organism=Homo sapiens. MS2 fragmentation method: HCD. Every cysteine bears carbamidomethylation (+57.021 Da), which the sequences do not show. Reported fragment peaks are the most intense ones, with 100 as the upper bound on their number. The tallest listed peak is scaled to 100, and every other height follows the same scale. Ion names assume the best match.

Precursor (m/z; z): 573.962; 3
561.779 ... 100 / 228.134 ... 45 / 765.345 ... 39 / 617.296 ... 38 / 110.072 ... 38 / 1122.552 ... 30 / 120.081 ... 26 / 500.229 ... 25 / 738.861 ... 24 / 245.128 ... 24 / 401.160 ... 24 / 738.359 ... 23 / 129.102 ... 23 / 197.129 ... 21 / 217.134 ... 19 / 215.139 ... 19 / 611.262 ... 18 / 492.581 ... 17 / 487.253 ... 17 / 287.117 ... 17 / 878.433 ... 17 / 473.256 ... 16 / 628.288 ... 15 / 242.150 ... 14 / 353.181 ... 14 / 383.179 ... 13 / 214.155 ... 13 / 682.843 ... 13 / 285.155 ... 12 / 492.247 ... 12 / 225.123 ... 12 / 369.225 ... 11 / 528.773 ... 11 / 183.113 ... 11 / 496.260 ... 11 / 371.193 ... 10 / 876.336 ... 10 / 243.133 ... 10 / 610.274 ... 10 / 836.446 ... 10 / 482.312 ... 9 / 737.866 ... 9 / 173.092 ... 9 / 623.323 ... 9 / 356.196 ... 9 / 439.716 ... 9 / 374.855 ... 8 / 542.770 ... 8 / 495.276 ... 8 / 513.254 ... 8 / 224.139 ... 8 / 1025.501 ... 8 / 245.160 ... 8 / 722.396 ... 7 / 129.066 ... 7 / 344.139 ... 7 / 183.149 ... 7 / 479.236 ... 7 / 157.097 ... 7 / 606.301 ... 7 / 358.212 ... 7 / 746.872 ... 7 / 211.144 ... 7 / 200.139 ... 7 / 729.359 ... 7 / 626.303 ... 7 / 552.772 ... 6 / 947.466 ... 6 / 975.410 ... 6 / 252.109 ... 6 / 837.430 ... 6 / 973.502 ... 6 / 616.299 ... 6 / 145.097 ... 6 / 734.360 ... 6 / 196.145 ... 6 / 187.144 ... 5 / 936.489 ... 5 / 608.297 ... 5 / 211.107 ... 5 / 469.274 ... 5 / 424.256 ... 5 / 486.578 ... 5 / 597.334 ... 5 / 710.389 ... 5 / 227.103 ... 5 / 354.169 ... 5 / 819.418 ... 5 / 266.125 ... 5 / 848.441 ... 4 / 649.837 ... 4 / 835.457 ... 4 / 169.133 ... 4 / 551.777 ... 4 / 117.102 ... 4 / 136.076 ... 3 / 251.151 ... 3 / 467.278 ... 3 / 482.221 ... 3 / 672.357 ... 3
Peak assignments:
110.072,immonium H
120.081,immonium F
129.066,b2+
129.102,int. GV-CO
157.097,int. GV
200.139,a3+
214.155,int. QL-CO
215.139,int. LE-CO
217.134,int. PF-CO
225.123,int. LE-H2O
227.103,int. EP
228.134,b3+
242.150,int. QL
243.133,int. LE
245.128,int. PF
251.151,int. LH
252.109,int. GGH
266.125,int. HQ
285.155,int. GVQ
287.117,y2+
344.139,y3+
353.181,int. QLE-H2O
356.196,b4+
358.212,int. PFL
371.193,int. QLE
383.179,y7++
401.160,y4+
439.716,y8++
469.274,b5+
487.253,int. LEPF
500.229,y5+
513.254,y9++
561.779,y10++
611.262,y6-NH3+
617.296,y11-H2O++
626.303,y11++
628.288,y6+
682.843,y12++
722.396,int. PFLHQV
737.866,y13-H2O++
738.359,y13-NH3++
738.861,y13-NH3++ 13C
746.872,y13++
765.345,y7+
878.433,y8+
1025.501,y9+
1122.552,y10+
Sequences that fit:
#1 AGVQLEPFLHQVGGHM (0.99)
Chemical formula: C77H118N22O21S; Calculated mass: 1718.8563 Da; Cleavages seen: 13 of 15; Protein: Inositol hexakisphosphate kinase 3 (IP6K3, Q96PC2); Residues: 14-29; Residues the ladder does not order: A1-G2, H15-M16